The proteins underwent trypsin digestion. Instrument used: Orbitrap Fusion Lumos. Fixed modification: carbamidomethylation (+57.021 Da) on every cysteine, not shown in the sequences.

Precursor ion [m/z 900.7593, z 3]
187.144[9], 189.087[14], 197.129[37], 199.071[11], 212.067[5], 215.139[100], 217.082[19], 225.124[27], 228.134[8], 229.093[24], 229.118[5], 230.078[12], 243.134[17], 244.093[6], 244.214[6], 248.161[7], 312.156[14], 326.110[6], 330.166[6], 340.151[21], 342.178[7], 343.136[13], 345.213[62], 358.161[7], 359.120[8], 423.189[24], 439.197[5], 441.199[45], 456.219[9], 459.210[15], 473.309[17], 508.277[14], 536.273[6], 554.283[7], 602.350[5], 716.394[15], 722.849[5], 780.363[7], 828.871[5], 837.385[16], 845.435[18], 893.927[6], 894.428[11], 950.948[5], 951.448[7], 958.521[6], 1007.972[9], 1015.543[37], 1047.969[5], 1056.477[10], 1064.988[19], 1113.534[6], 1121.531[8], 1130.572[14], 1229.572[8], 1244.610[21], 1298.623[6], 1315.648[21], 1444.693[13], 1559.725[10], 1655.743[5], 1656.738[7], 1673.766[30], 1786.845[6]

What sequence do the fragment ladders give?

Precursor at m/z 900.7593 and 3+, hence neutral mass 2699.256 Da.

y ladder, starting at 19.018 for water plus a proton, read from the C-terminus:
y2 248.161: +229.143 = tentatively K + T, order unknown
y3 345.213: +97.052 = P
y4 473.309: +128.096 = K
y5 602.350: +129.041 = E
y6 716.394: +114.044 = N
y7 845.435: +129.041 = E
y8 958.521: +113.086 = L/I
y9 1015.543: +57.022 = G
y10 1130.572: +115.029 = D
y11 1244.610: +114.038 = N
y12 1315.648: +71.038 = A
y13 1444.693: +129.045 = E
y14 1559.725: +115.032 = D
y15 1673.766: +114.041 = N
y16 1786.845: +113.079 = L/I
Interval from the last y ion to the full peptide (MH+): 913.42 = a gap that this step does not resolve

The b ions, taken from the N-terminus, build up from a proton (1.007):
b2 243.134: +242.127 = tentatively E + L/I, or K + N, order unknown
b3 358.161: +115.027 = D
b4 459.210: +101.049 = T

b 459.210 plus y 1786.845 differs from the neutral mass plus two protons by 455.22 = a gap that this step does not resolve

These steps get as far as <gap 242.127>DT<gap 455.22>LNDEANDGLENEKP<gap 229.143>, leaving the gaps open. Read L as L or I.

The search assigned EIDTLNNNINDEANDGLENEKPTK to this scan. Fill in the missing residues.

242.127 = EI (calculated 242.127)
455.22 = LNNN (calculated 455.213)
229.143 = TK (calculated 229.143)
Peptide mass: 2699.252 Da (calculated).

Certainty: firm
Ion assignments: 248.161 (y2); 345.213 (y3); 473.309 (y4); 602.350 (y5); 716.394 (y6); 845.435 (y7); 958.521 (y8); 1015.543 (y9); 508.277 (y9^2); 1130.572 (y10); 1244.610 (y11); 1315.648 (y12); 1444.693 (y13); 722.849 (y13^2); 1559.725 (y14); 780.363 (y14^2); 1673.766 (y15); 837.385 (y15^2); 1786.845 (y16); 893.927 (y16^2); 950.948 (y17^2); 1007.972 (y18^2); 1064.988 (y19^2); 1121.531 (y20^2); 1229.572 (y22^2); 243.134 (b2); 358.161 (b3); 459.210 (b4); 1113.534 (y10-17); 1298.623 (y12-17); 1655.743 (y15-18); 1656.738 (y15-17); 828.871 (y15-17^2); 1056.477 (y19-17^2); 225.124 (b2-18); 340.151 (b3-18); 441.199 (b4-18); 554.283 (b5-18); 215.139 (a2); 330.166 (a3); 189.087 (internal DT-28); 199.071 (internal DT-18); 217.082 (internal DT); 228.134 (internal LN); 229.093 (internal NN); 229.118 (internal ID); 230.078 (internal ND); 244.093 (internal EN); 342.178 (internal LNN); 343.136 (internal NNN); 359.120 (internal NDE); 456.219 (internal LNNN); 894.428 (y16^2 13C); 951.448 (y17^2 13C)